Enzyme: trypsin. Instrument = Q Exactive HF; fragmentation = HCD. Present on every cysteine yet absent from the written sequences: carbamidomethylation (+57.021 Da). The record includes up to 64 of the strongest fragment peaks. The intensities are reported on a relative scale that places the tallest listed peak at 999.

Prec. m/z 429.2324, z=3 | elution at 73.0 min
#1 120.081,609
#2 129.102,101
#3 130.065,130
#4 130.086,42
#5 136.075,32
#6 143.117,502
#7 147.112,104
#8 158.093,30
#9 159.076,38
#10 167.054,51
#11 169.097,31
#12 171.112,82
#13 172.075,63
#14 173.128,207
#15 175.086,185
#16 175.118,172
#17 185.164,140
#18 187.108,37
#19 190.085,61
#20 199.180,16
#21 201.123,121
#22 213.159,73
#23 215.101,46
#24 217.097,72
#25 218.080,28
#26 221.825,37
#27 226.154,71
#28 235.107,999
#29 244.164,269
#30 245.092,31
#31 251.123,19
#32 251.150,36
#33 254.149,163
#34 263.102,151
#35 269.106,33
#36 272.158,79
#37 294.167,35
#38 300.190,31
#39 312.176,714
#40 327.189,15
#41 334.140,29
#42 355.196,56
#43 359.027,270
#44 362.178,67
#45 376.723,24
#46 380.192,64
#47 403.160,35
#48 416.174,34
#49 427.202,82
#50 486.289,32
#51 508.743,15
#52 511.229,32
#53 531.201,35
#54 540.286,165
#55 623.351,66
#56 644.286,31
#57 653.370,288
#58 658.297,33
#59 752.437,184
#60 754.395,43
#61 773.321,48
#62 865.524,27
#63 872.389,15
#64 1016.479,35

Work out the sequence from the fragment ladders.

Precursor at m/z 429.2324 and 3+, hence neutral mass 1284.675 Da.

We read the y series from the C-terminus, starting from water plus a proton (19.018):
y1 175.118: +156.100 = R
y2 312.176: +137.058 = H
y3 427.202: +115.026 = D
y4 540.286: +113.084 = L/I
y5 653.370: +113.084 = L/I
y6 752.437: +99.067 = V
y7 865.524: +113.087 = L/I
Final y -> MH+: 420.16 = a stretch of undetermined residues

b series, read from the N-terminus, beginning at a proton (1.007):
b2 263.102: +262.095 = a mass that would fit D + F, or M + M
b3 334.140: +71.038 = A

Between the cleavages of b 334.140 and y 865.524, by the precursor mass: 87.03 = S

Together the steps give [gap 262.095]ASLVLLDHR, with each open stretch written as its mass. Mass does not tell L from I, so L stands for either.

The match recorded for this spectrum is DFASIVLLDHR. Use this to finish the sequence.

Gap 262.095 -> DF (262.095)
Peptide mass: 1284.683 Da (calculated).

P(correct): 0.99
Labelled peaks: 175.118 = y1, 312.176 = y2, 427.202 = y3, 540.286 = y4, 653.370 = y5, 327.189 = y5++, 752.437 = y6, 376.723 = y6++, 865.524 = y7, 263.102 = b2, 334.140 = b3, 158.093 = y1-NH3, 294.167 = y2-H2O, 245.092 = b2-H2O, 403.160 = b4-H2O, 235.107 = a2, 159.076 = internal-AS, 173.128 = internal-SI-CO, 185.164 = internal-IV-CO, 201.123 = internal-SI, 213.159 = internal-IV, 254.149 = internal-ASI-H2O, 272.158 = internal-ASI, 300.190 = internal-SIV, 120.081 = imm(F)